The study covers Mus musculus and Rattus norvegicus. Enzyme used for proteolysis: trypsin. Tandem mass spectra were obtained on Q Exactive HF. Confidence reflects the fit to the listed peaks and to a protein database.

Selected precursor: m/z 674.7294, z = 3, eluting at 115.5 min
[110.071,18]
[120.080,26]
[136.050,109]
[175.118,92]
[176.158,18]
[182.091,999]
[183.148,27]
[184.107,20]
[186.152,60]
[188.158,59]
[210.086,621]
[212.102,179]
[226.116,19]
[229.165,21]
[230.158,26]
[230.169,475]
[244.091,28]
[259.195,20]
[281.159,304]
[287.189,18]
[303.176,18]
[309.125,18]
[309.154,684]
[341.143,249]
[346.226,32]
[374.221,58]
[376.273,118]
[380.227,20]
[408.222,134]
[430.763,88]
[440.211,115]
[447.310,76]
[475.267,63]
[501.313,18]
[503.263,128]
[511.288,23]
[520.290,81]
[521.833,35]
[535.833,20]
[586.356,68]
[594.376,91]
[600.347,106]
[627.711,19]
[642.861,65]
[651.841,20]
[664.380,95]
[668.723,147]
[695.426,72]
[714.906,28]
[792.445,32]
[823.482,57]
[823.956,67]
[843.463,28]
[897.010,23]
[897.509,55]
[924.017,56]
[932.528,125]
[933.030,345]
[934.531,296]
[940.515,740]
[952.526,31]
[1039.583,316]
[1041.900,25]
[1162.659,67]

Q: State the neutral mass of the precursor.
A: 2021.166 Da; that is (m/z − 1.00728) times 3.

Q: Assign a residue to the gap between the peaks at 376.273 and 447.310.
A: The residue mass of alanine (A) is 71.037, which matches the gap of 71.037.

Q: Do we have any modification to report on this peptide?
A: Yes, specifically a TMT 6/10/11-plex tag on the N-terminus, a TMT 6/10/11-plex tag on K4 and a TMT 6/10/11-plex tag on K12.

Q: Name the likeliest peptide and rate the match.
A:
- [TMT6plex]-GSEK[TMT6plex]PLEQTFAK[TMT6plex] 99%

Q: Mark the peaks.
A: 120.080: immonium F | 230.169: whole tag | 259.195: a1 | 287.189: b1 | 346.226: a2 | 374.221: b2 | 376.273: y1 | 430.763: b4++ | 447.310: y2 | 475.267: a3 | 503.263: b3 | 535.833: b6++ | 594.376: y3 | 600.347: b7++ | 664.380: b8++ | 668.723: precursor-H2O+++ | 695.426: y4 | 714.906: b9++ | 823.482: y5 | 823.956: b11++ | 952.526: y6 | 1162.659: y8

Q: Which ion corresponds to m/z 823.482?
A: The ion y5 gives the peak at m/z 823.482; it corresponds to the last 5 residues (QTFAK), charge 1+.

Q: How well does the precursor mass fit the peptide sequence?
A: Computed m/z 674.7328, giving -5.0 ppm error.

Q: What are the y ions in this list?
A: y1, y2, y3, y4, y5, y6 and y8.